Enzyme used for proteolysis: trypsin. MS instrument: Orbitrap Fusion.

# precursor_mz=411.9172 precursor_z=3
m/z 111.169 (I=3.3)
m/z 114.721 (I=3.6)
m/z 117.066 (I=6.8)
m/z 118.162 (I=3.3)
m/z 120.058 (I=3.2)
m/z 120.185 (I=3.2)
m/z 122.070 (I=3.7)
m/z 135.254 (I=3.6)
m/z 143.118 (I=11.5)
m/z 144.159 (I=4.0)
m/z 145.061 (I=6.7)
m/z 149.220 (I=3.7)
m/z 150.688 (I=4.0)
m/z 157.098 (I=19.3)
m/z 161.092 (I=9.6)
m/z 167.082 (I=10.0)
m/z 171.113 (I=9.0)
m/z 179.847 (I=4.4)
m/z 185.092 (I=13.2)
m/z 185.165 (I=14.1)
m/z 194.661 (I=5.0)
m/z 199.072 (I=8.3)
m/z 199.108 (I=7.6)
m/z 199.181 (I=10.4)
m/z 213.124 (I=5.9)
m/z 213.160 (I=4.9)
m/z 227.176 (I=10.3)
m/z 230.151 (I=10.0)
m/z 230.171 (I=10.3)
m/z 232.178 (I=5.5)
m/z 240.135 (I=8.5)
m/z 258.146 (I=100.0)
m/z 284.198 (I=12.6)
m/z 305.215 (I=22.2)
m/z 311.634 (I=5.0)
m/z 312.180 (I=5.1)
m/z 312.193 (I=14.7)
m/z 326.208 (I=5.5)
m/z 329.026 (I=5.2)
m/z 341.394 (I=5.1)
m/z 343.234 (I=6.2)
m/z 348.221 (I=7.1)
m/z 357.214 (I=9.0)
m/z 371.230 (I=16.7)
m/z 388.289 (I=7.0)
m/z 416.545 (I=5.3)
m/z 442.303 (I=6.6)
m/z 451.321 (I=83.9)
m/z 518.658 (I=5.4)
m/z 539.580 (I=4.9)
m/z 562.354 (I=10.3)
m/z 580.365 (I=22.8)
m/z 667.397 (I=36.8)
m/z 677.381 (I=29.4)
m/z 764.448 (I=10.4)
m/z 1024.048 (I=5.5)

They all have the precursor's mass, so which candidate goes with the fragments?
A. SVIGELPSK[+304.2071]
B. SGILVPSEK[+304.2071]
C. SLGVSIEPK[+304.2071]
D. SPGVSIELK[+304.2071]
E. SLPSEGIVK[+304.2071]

Which one? B, SGILVPSEK[+304.2071]. Counting the matched b and y ions gives 2 for A, 7 for B, 3 for C, 2 for D and 1 for E.

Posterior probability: 99%
Fragment annotation: b3 (258.146) | y1 (451.321) | y3 (667.397) | y2 (580.365) | intact tag (305.215) | internal-PS-CO (157.098) | b4 (371.230) | internal-LV-CO (185.165) | internal-PS (185.092) | internal-GIL (284.198) | internal-GI-CO (143.118) | internal-IL-CO (199.181) | y4 (764.448) | y2-H2O (562.354) | internal-IL (227.176) | a3 (230.151) | internal-PS-H2O (167.082) | internal-GI (171.113) | b3-H2O (240.135) | a2 (117.066) | b2 (145.061) | a4 (343.234) | y6+++ (326.208) | internal-LV (213.160)